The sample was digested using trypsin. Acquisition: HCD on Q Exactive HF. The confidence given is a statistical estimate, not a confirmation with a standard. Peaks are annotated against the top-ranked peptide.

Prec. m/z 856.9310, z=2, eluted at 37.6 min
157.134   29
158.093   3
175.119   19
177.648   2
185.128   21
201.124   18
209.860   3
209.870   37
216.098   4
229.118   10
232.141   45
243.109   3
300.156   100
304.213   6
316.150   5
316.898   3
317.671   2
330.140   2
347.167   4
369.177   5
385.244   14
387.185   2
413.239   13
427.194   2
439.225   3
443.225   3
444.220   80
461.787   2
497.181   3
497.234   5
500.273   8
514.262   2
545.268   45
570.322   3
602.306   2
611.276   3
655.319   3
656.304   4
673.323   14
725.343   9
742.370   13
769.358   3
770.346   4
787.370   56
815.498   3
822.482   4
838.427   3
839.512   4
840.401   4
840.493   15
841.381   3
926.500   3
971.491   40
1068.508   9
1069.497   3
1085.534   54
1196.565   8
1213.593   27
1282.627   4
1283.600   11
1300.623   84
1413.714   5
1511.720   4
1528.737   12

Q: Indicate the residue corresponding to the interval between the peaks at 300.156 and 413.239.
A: A gap of 113.083 fits leucine or isoleucine (L/I), residue mass 113.084.

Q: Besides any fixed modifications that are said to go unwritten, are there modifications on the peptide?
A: Nope.

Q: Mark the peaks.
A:
175.119: y1 +R
232.141: y2 +G
347.167: y3 +D
444.220: y4 +P
545.268: y5 +T
673.323: y6 +Q
787.370: y7 +N
971.491: y9 +LA
1085.534: y10 +N
1213.593: y11 +Q
1300.623: y12 +S
1413.714: y13 +I
1528.737: y14 +D
185.128: b2 +AI
300.156: b3 +D
413.239: b4 +I
500.273: b5 +S
742.370: b7 +QN
926.500: b9 +LA
158.093: y1-NH3
330.140: y3-NH3
427.194: y4-NH3
655.319: y6-H2O
656.304: y6-NH3
769.358: y7-H2O
770.346: y7-NH3
840.401: y8-H2O
841.381: y8-NH3
1068.508: y10-NH3
1196.565: y11-NH3
1283.600: y12-NH3
1511.720: y14-NH3
725.343: b7-NH3
838.427: b8-NH3
157.134: a2
385.244: a4
201.124: IS internal
216.098: SQ internal
229.118: ID internal
243.109: QN internal
316.150: DIS internal
443.225: ISQN internal

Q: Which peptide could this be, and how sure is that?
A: AIDISQNLANQTPDGR
Conf.: near certain

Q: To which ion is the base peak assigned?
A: m/z 300.156: b3, the first 3 residues (AID), charge 1+.

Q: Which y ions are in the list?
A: y1, y2, y3, y4, y5, y6, y7, y9, y10, y11, y12, y13 and y14.

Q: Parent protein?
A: Aminopeptidase N (ape2, P74527), residues 793 to 808.